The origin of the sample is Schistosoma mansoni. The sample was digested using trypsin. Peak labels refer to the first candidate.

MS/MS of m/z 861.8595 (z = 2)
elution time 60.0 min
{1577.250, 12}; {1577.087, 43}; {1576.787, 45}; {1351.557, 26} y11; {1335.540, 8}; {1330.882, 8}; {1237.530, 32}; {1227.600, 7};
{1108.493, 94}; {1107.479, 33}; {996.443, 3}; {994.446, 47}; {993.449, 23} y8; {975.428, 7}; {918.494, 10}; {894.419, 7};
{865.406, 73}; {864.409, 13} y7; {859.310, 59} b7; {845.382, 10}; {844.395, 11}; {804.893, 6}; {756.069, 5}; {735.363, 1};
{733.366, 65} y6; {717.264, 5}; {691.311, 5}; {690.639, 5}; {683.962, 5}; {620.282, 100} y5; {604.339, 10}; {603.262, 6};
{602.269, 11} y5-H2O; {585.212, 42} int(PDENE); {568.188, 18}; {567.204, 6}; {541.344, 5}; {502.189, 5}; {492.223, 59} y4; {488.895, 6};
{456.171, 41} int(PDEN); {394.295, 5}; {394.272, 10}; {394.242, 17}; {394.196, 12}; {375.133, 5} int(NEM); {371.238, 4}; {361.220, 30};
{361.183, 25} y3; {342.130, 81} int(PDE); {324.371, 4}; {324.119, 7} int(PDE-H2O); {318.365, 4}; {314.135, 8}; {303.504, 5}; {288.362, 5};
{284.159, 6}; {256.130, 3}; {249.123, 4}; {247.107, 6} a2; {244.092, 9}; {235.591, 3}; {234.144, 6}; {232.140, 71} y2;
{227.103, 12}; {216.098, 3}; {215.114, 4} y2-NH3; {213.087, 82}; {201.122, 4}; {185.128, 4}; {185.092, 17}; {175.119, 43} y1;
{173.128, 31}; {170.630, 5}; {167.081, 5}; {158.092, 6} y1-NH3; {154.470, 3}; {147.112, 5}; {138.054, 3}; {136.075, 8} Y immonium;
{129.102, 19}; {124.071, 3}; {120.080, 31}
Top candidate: [Gln->pyro-Glu]-QYPDENEMIQMEGR, 99%
Molecular formula: C71H107N19O27S2; Calculated monoisotopic mass: 1721.7025 Da; Error: +1.1 ppm; Matched intensity: 44%; Cleavages seen: 9 of 13; Protein match: Erythrocyte membrane protein, putative (A0A5K4F7L8); Measured neutral mass: 1721.704 Da